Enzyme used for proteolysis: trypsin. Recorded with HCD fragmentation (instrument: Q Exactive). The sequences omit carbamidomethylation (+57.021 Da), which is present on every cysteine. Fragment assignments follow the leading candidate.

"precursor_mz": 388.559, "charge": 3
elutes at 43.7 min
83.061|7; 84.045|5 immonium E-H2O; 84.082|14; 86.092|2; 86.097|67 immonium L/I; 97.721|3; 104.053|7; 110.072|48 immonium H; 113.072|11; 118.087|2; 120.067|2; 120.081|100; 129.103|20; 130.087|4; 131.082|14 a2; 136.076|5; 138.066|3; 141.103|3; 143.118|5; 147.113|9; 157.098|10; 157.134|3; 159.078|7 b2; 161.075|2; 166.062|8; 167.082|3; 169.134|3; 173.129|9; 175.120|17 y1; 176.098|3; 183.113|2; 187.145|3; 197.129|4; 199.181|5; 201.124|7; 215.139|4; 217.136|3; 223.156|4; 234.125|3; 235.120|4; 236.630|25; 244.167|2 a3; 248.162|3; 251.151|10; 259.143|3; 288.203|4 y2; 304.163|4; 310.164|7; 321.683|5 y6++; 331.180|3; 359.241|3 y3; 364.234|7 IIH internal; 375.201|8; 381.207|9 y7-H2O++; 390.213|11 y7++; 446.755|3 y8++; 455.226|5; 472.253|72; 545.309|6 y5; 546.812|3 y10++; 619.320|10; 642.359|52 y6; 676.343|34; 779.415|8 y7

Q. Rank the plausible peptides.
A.
- ASIIHPGEAIR (99%)
Further peaks fit a co-eluting peptide: VGFPAER, 2+, precursor 388.21. Ions: 157.098 -> b2; 304.163 -> y2; 375.201 -> y3; 472.253 -> y4; 619.320 -> y5; 676.343 -> y6